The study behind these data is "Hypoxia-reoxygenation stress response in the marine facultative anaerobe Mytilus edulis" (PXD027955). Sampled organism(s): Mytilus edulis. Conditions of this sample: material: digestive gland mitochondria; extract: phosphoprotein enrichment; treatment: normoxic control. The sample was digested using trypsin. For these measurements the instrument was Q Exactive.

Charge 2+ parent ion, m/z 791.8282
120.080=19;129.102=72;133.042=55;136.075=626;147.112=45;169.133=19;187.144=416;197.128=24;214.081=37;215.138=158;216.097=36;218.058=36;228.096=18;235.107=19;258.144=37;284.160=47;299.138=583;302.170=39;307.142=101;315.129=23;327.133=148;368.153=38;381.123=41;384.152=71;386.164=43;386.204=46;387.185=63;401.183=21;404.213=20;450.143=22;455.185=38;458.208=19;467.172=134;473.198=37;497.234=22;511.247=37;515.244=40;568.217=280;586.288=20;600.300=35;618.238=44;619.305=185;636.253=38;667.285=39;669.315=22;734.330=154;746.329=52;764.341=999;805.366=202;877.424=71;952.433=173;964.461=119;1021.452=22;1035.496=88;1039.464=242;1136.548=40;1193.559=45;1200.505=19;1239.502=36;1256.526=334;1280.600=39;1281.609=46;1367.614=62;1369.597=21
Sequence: YYGC[Carbamidomethyl]SFADSQQEK - 0.99
Elemental formula: C68H95N17O25S
Mass error: +0.8 ppm
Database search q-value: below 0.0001
Measured neutral mass: 1581.642 Da
Fragment annotation: 120.080 (imm. F), 129.102 (y1-H2O), 133.042 (imm. C(cam)), 136.075 (imm. Y), 147.112 (y1), 216.097 (int SQ), 218.058 (int GC[Carbamidomethyl]), 235.107 (int SF), 258.144 (y2-H2O), 299.138 (a2), 327.133 (b2), 368.153 (int QQE-H2O), 381.123 (int YGC[Carbamidomethyl]), 384.152 (b3), 386.164 (int QQE), 386.204 (y3-H2O), 387.185 (y3-NH3), 404.213 (y3), 473.198 (int SQQE), 515.244 (y4-NH3), 619.305 (y5), 734.330 (y6), 805.366 (y7), 952.433 (y8), 1021.452 (y9-H2O), 1039.464 (y9), 1239.502 (y11-NH3), 1256.526 (y11)